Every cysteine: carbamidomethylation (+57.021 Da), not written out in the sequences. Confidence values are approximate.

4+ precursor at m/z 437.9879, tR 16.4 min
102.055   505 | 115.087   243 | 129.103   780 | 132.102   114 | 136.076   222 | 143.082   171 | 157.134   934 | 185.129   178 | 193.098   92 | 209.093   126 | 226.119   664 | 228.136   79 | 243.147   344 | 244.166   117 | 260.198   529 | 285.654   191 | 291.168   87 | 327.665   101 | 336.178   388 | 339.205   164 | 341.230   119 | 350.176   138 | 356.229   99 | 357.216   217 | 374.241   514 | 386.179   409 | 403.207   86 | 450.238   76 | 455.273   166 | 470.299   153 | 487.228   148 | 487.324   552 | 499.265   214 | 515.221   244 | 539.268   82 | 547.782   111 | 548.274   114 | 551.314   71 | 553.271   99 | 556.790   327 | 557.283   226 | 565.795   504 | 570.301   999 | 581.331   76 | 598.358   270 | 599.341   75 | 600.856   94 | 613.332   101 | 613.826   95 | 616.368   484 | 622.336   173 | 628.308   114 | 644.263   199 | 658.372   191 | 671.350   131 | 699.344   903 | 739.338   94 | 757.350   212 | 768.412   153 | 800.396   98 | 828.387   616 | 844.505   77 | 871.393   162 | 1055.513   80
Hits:
  AAAGYDVEKNNSRIKL, probability 90%
Formula: C75H125N23O25 | Calculated mass: 1747.9217 Da | Intensity explained: 16% | Backbone bonds with an ion: 8 of 15 | Neutral mass: 1747.922 Da
Annotated peaks:
132.102,y1
260.198,y2
844.505,y7
551.314,y9(2+)
600.856,y10(2+)
658.372,y11(2+)
768.412,y13(2+)
143.082,b2
357.216,y6-NH3(2+)
115.087,a2
102.055,imm E
136.076,imm Y

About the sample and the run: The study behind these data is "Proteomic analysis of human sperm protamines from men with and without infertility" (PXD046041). Sampled organism(s): Homo sapiens. Sample details: material: sperm; extract: acid-extracted protamines, gel bands of protamine 1 and 2. Proteins were subjected to digestion with chymotrypsin. Acquisition instrument: Orbitrap Fusion Lumos.